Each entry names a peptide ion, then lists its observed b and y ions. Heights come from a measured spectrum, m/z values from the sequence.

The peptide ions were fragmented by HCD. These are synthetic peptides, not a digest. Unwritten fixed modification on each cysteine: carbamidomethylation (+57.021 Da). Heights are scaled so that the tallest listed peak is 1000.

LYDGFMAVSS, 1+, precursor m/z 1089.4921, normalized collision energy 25
193.082; 47 [y(2)]
277.155; 47 [b(2)]
292.150; 46 [y(3)]
363.187; 31 [y(4)]
392.182; 117 [b(3)]
494.228; 242 [y(5)]
596.271; 354 [b(5)]
641.296; 32 [y(6)]
727.312; 387 [b(6)]
798.349; 1000 [b(7)]
813.345; 30 [y(8)]
897.417; 688 [b(8)]
984.450; 161 [b(9)]

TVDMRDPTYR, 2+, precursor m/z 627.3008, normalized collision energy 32
175.119; 238 [y(1)]
201.123; 57 [b(2)]
316.150; 54 [b(3)]
338.182; 15 [y(2)]
469.729; 892 [y(7)++]
527.243; 49 [y(8)++]
536.283; 1000 [y(4)]
576.777; 11 [y(9)++]
603.292; 45 [b(5)]
651.310; 36 [y(5)]
718.319; 676 [b(6)]
815.372; 12 [b(7)]
916.419; 30 [b(8)]
1053.478; 13 [y(8)]
1079.483; 50 [b(9)]

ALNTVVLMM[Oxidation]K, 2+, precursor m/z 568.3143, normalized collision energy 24
147.113; 56 [y(1)]
185.128; 311 [b(2)]
294.148; 70 [y(2)]
299.171; 131 [b(3)]
400.219; 162 [b(4)]
425.189; 178 [y(3)]
476.254; 128 [y(8)++]
499.287; 177 [b(5)]
532.796; 45 [y(9)++]
538.273; 270 [y(4)]
598.356; 82 [b(6)]
637.341; 1000 [y(5)]
711.440; 33 [b(7)]
736.410; 389 [y(6)]
837.457; 344 [y(7)]
951.500; 661 [y(8)]

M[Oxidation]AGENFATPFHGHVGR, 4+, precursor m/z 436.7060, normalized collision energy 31
175.119; 633 [y(1)]
219.080; 242 [b(2)]
232.140; 127 [y(2)]
234.638; 56 [y(4)++]
263.148; 60 [y(5)++]
276.101; 59 [b(3)]
302.828; 203 [y(8)+++]
331.209; 236 [y(3)]
331.678; 988 [y(6)++]
405.144; 135 [b(4)]
405.212; 456 [y(7)++]
453.738; 950 [y(8)++]
468.268; 235 [y(4)]
504.262; 586 [y(9)++]
509.248; 91 [y(14)+++]
519.187; 550 [b(5)]
525.289; 1000 [y(5)]
539.781; 105 [y(10)++]
662.348; 583 [y(6)]
666.255; 226 [b(6)]
809.417; 249 [y(7)]
906.469; 113 [y(8)]

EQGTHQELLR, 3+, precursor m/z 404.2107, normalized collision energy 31
175.119; 473 [y(1)]
258.108; 52 [b(2)]
288.203; 484 [y(2)]
398.227; 1000 [y(6)++]
401.287; 428 [y(3)]
448.751; 156 [y(7)++]
477.262; 707 [y(8)++]
530.330; 560 [y(4)]
553.237; 44 [b(5)]
658.388; 955 [y(5)]
795.447; 140 [y(6)]

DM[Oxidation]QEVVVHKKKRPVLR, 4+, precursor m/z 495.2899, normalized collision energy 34
175.119; 564 [y(1)]
263.070; 514 [b(2)]
288.203; 36 [y(2)]
342.242; 87 [y(8)+++]
384.764; 77 [y(6)++]
387.928; 382 [y(9)+++]
391.128; 73 [b(3)]
420.951; 281 [y(10)+++]
448.811; 446 [y(7)++]
453.974; 589 [y(11)+++]
484.324; 104 [y(4)]
486.996; 762 [y(12)+++]
512.859; 789 [y(8)++]
520.171; 69 [b(4)]
530.010; 814 [y(13)+++]
572.697; 511 [y(14)+++]
581.388; 1000 [y(9)++]
630.922; 745 [y(10)++]
680.457; 548 [y(11)++]
729.991; 352 [y(12)++]
794.512; 114 [y(13)++]

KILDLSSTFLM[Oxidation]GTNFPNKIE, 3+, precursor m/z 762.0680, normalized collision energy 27
148.060; 937 [y(1)]
242.186; 70 [b(2)]
261.145; 396 [y(2)]
300.671; 70 [y(5)++]
355.270; 77 [b(3)]
374.205; 47 [y(6)++]
389.239; 147 [y(3)]
470.297; 136 [b(4)]
503.282; 144 [y(4)]
503.284; 144 [b(9)++]
510.261; 37 [y(9)++]
559.826; 93 [b(10)++]
583.381; 209 [b(5)]
583.779; 41 [y(10)++]
600.335; 1000 [y(5)]
633.344; 112 [b(11)++]
640.321; 71 [y(11)++]
670.413; 102 [b(6)]
712.379; 89 [b(13)++]
713.855; 37 [y(12)++]
747.404; 273 [y(6)]
757.445; 54 [b(7)]
769.400; 55 [b(14)++]
842.934; 421 [b(15)++]
858.493; 239 [b(8)]
861.446; 148 [y(7)]
891.461; 159 [b(16)++]
948.482; 59 [b(17)++]
962.494; 77 [y(8)]
1005.562; 441 [b(9)]
1012.530; 54 [b(18)++]
1019.516; 289 [y(9)]
1069.072; 298 [b(19)++]
1078.551; 109 [y(19)++]
1118.646; 245 [b(10)]
1166.551; 100 [y(10)]
1265.681; 66 [b(11)]

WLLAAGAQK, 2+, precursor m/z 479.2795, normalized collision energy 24
147.113; 36 [y(1)]
275.171; 23 [y(2)]
300.171; 392 [b(2)]
329.698; 17 [y(7)++]
346.208; 16 [y(3)]
403.230; 68 [y(4)]
413.255; 52 [b(3)]
474.267; 137 [y(5)]
484.292; 21 [b(4)]
545.304; 332 [y(6)]
555.329; 15 [b(5)]
658.388; 1000 [y(7)]
771.472; 189 [y(8)]
811.446; 7 [b(8)]

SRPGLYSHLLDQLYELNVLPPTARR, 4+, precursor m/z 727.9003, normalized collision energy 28
175.119; 193 [y(1)]
244.140; 105 [b(2)]
349.209; 271 [y(6)++]
449.730; 876 [b(8)++]
506.272; 671 [b(9)++]
562.814; 237 [b(10)++]
568.849; 160 [y(10)++]
620.328; 490 [b(11)++]
629.332; 112 [b(16)+++]
633.370; 132 [y(11)++]
667.346; 124 [b(17)+++]
674.362; 80 [b(6)]
684.357; 242 [b(12)++]
697.410; 468 [y(6)]
700.369; 252 [b(18)+++]
714.902; 583 [y(12)++]
740.899; 218 [b(13)++]
761.394; 354 [b(7)]
770.414; 93 [b(20)+++]
771.444; 234 [y(13)++]
822.431; 142 [b(14)++]
835.473; 551 [y(14)++]
836.448; 236 [b(22)+++]
886.952; 203 [b(15)++]
889.154; 183 [y(23)+++]
892.986; 832 [y(15)++]
898.453; 199 [b(8)]
943.494; 157 [b(16)++]
949.528; 1000 [y(16)++]
1000.515; 225 [b(17)++]
1006.070; 469 [y(17)++]
1050.050; 129 [b(18)++]

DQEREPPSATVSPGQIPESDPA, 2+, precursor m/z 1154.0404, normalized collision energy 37
187.108; 1000 [y(2)]
244.093; 40 [b(2)]
302.135; 86 [y(3)]
389.167; 30 [y(4)]
529.237; 172 [b(4)]
615.262; 529 [y(6)]
658.279; 280 [b(5)]
728.346; 54 [y(7)]
755.332; 44 [b(6)]
939.417; 48 [b(8)]
1010.454; 101 [b(9)]
1010.479; 101 [y(10)]
1111.501; 87 [b(10)]
1210.570; 82 [b(11)]
1297.602; 135 [b(12)]
1297.627; 135 [y(13)]

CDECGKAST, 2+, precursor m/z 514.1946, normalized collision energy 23
120.066; 537 [y(1)]
207.098; 621 [y(2)]
276.065; 1000 [b(2)]
405.107; 292 [b(3)]
406.230; 261 [y(4)]
454.665; 817 [b(8)++]
463.251; 416 [y(5)]
623.282; 783 [y(6)]
752.324; 705 [y(7)]
821.292; 369 [b(7)]
908.324; 428 [b(8)]

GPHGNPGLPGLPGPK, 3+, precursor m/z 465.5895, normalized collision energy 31
147.113; 98 [y(1)]
155.081; 114 [b(2)]
232.106; 14 [b(5)++]
244.166; 69 [y(2)]
280.632; 28 [b(6)++]
292.140; 17 [b(3)]
301.187; 37 [y(3)]
309.143; 311 [b(7)++]
333.203; 942 [y(7)++]
365.685; 113 [b(8)++]
398.240; 491 [y(4)]
463.205; 109 [b(5)]
511.324; 66 [y(5)]
568.345; 243 [y(6)]
576.301; 37 [b(13)++]
617.279; 539 [b(7)]
665.398; 1000 [y(7)]
730.363; 232 [b(8)]
778.482; 33 [y(8)]

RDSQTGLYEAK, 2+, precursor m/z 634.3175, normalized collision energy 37
147.113; 508 [y(1)]
218.150; 704 [y(2)]
272.135; 85 [b(2)]
294.640; 18 [b(5)++]
323.151; 50 [b(6)++]
347.193; 112 [y(3)]
359.167; 24 [b(3)]
379.693; 44 [b(7)++]
461.225; 15 [b(8)++]
487.226; 60 [b(4)]
510.256; 109 [y(4)]
588.274; 59 [b(5)]
623.340; 12 [y(5)]
645.295; 582 [b(6)]
680.361; 25 [y(6)]
758.379; 1000 [b(7)]
781.409; 19 [y(7)]
921.442; 449 [b(8)]
996.500; 15 [y(9)]
1050.485; 669 [b(9)]
1111.527; 7 [y(10)]
1121.522; 117 [b(10)]

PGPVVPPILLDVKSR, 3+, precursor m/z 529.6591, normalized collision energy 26
155.081; 125 [b(2)]
175.119; 7 [y(1)]
195.627; 1 [y(3)++]
245.161; 53 [y(4)++]
252.134; 17 [b(3)]
262.151; 20 [y(2)]
302.674; 22 [y(5)++]
351.203; 119 [b(4)]
359.216; 58 [y(6)++]
390.246; 34 [y(3)]
415.758; 62 [y(7)++]
450.271; 249 [b(5)]
472.300; 7 [y(8)++]
489.314; 46 [y(4)]
520.827; 48 [y(9)++]
547.324; 38 [b(6)]
569.353; 1000 [y(10)++]
604.341; 99 [y(5)]
618.887; 205 [y(11)++]
644.377; 2 [b(7)]
668.422; 25 [y(12)++]
716.948; 87 [y(13)++]
717.425; 97 [y(6)]
745.459; 99 [y(14)++]
757.461; 60 [b(8)]
830.509; 49 [y(7)]
870.545; 30 [b(9)]
943.594; 9 [y(8)]
983.629; 3 [b(10)]
1040.646; 27 [y(9)]
1098.656; 8 [b(11)]
1137.699; 67 [y(10)]
1197.724; 1 [b(12)]
1236.767; 3 [y(11)]
1335.836; 1 [y(12)]